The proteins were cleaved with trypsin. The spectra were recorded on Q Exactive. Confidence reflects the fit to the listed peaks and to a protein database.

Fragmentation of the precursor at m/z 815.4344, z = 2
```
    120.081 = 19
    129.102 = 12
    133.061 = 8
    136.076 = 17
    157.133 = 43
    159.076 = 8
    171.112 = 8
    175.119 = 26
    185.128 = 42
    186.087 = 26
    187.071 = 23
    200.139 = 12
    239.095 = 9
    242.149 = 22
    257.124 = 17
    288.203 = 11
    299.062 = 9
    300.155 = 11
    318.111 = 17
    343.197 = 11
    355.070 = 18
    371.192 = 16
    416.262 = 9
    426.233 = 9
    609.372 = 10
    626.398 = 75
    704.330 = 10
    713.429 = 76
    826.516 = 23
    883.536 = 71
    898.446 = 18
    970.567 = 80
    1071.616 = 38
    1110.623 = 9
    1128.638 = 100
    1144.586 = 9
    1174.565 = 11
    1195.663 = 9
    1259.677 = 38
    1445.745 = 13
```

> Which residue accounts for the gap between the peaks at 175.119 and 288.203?
The gap amounts to 113.084; the matching residue is leucine or isoleucine (L/I) at residue mass 113.084.

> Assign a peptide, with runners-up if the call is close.
ALGEMGTSGLSPLQIR (99%)

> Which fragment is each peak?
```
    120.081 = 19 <n/a>
    129.102 = 12 <n/a>
    133.061 = 8 <n/a>
    136.076 = 17 <n/a>
    157.133 = 43 <a2>
    159.076 = 8 <int(GT)>
    171.112 = 8 <int(LG)>
    175.119 = 26 <y1>
    185.128 = 42 <b2>
    186.087 = 26 <n/a>
    187.071 = 23 <int(GE)>
    200.139 = 12 <n/a>
    239.095 = 9 <n/a>
    242.149 = 22 <b3>
    257.124 = 17 <n/a>
    288.203 = 11 <y2>
    299.062 = 9 <n/a>
    300.155 = 11 <int(LGE)>
    318.111 = 17 <int(GEM)>
    343.197 = 11 <a4>
    355.070 = 18 <n/a>
    371.192 = 16 <b4>
    416.262 = 9 <y3>
    426.233 = 9 <int(SPLQ)>
    609.372 = 10 <y5-NH3>
    626.398 = 75 <y5>
    704.330 = 10 <n/a>
    713.429 = 76 <y6>
    826.516 = 23 <y7>
    883.536 = 71 <y8>
    898.446 = 18 <n/a>
    970.567 = 80 <y9>
    1071.616 = 38 <y10>
    1110.623 = 9 <y11-H2O>
    1128.638 = 100 <y11>
    1144.586 = 9 <n/a>
    1174.565 = 11 <n/a>
    1195.663 = 9 <n/a>
    1259.677 = 38 <y12>
    1445.745 = 13 <y14>
```

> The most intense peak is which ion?
Assignment for m/z 1128.638: y11, i.e. the last 11 residues (GTSGLSPLQIR), charge 1+.

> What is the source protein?
Isoleucine--tRNA ligase, mitochondrial (iars2, A0A8C4GS66), residues 166 to 181.

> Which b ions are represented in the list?
b2, b3 and b4.